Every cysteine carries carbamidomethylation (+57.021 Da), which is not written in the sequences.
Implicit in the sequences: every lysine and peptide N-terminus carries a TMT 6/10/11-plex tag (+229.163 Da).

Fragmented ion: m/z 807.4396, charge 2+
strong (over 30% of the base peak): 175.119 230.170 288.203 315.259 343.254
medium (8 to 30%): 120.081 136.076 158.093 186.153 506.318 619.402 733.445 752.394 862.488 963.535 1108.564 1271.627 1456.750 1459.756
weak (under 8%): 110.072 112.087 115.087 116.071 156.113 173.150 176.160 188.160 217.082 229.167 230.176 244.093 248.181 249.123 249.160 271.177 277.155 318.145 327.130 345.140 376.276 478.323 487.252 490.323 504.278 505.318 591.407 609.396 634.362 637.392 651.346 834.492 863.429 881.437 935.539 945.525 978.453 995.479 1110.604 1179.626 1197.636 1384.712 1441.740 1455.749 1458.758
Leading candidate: LYLNETFSELR
Confidence in the match: firm
Modifications: only the fixed ones; Formula: C71[13C]4H117N16[15N]O22; Monoisotopic mass: 1612.8664 Da; Precursor error: -1.1 ppm; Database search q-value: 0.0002; Stretches of unproven order: none
Peak assignments:
| m/z | ion |
|---|---|
| 112.087 | R-NH3 immonium |
| 120.081 | F immonium |
| 136.076 | Y immonium |
| 158.093 | y1-NH3 |
| 175.119 | y1 |
| 217.082 | internal SE |
| 230.170 | cleaved tag |
| 244.093 | internal NE |
| 249.123 | internal TF |
| 249.160 | internal YL-CO |
| 271.177 | y2-NH3 |
| 277.155 | internal YL |
| 288.203 | y2 |
| 315.259 | a1 |
| 327.130 | internal NET-H2O |
| 343.254 | b1 |
| 345.140 | internal NET |
| 478.323 | a2 |
| 487.252 | y4-NH3 |
| 504.278 | y4 |
| 506.318 | b2 |
| 591.407 | a3 |
| 619.402 | b3 |
| 651.346 | y5 |
| 733.445 | b4 |
| 752.394 | y6 |
| 834.492 | a5 |
| 862.488 | b5 |
| 863.429 | y7-H2O |
| 881.437 | y7 |
| 935.539 | a6 |
| 945.525 | b6-H2O |
| 963.535 | b6 |
| 978.453 | y8-NH3 |
| 995.479 | y8 |
| 1108.564 | y9 |
| 1110.604 | b7 |
| 1179.626 | b8-H2O |
| 1197.636 | b8 |
| 1271.627 | y10 |

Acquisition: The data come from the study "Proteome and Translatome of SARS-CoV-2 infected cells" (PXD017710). The origin of the sample is Homo sapiens. Experimental condition: run type: fraction series; material: cells; fraction: 5. The protease here was trypsin. Mass spectrometer: Q Exactive HF. Fragmentation method: HCD.